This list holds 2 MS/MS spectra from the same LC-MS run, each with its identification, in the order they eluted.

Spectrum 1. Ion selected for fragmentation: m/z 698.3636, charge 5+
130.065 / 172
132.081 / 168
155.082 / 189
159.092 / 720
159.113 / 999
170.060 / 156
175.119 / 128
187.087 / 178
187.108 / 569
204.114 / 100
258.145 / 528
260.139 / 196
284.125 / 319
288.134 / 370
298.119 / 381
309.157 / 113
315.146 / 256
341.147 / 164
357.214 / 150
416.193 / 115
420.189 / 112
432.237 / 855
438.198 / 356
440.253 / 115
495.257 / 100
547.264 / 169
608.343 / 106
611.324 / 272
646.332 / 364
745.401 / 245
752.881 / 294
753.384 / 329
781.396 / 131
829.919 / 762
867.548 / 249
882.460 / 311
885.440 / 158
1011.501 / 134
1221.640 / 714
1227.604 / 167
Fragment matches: 175.119 (y1 +R); 432.237 (y3 +WA); 547.264 (y4 +D); 646.332 (y5 +V); 745.401 (y6 +V); 882.460 (y7 +H); 1011.501 (y8 +E); 1221.640 (y10 +PL); 611.324 (y10^2); 752.881 (y13^2 +PGE); 781.396 (y14^2 +G); 829.919 (y15^2 +P); 187.108 (b2 +SV); 258.145 (b3 +A); 357.214 (b4 +V); 885.440 (y16-NH3^2); 159.113 (a2); 155.082 (PG internal); 260.139 (TW-CO internal); 284.125 (PGE internal); 288.134 (TW internal); 309.157 (PGPG internal); 315.146 (WQ internal); 341.147 (GPGE internal); 416.193 (TWQ internal); 438.198 (PGPGE internal); 159.092 (W immonium); 753.384 (y13^2 iso1)
Candidate peptides:
1) SVAVSSIAGSTELLVTWQPGPGEPLEHVVDWAR | fairly confident
Backbone bonds with an ion: 14 of 32 | Organism: Homo sapiens

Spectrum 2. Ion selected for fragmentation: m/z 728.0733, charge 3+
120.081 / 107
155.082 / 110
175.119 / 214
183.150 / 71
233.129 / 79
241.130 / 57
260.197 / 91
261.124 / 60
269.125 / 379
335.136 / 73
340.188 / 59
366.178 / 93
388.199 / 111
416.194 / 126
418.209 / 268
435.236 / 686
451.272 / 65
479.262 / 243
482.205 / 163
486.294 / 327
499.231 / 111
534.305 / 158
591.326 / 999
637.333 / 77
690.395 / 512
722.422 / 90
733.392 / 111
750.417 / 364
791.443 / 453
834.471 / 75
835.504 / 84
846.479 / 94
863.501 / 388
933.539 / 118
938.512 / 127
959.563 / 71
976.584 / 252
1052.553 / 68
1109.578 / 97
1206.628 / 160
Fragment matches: 175.119 (y1 +R); 435.236 (y3 +PY); 534.305 (y4 +V); 591.326 (y5 +G); 690.395 (y6 +V); 791.443 (y7 +T); 938.512 (y8 +F); 1052.553 (y9 +N); 1109.578 (y10 +G); 1206.628 (y11 +P); 479.262 (b5); 750.417 (b8 +LSA); 863.501 (b9 +L); 976.584 (b10 +L); 418.209 (y3-NH3); 733.392 (b8-NH3); 846.479 (b9-NH3); 959.563 (b10-NH3); 183.150 (a2); 722.422 (a8); 835.504 (a9); 155.082 (PG internal); 233.129 (PY-CO internal); 261.124 (PY internal); 269.125 (PGN internal); 366.178 (PPGN internal); 416.194 (PGNF internal); 120.081 (F immonium)
Candidate peptides:
1) LPPGNLSALLPGNFTVGVPYR | confident
Backbone bonds with an ion: 13 of 20 | Organism: Homo sapiens

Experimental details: Species of origin: Homo sapiens. Enzyme: trypsin. Peptide fragmentation: HCD.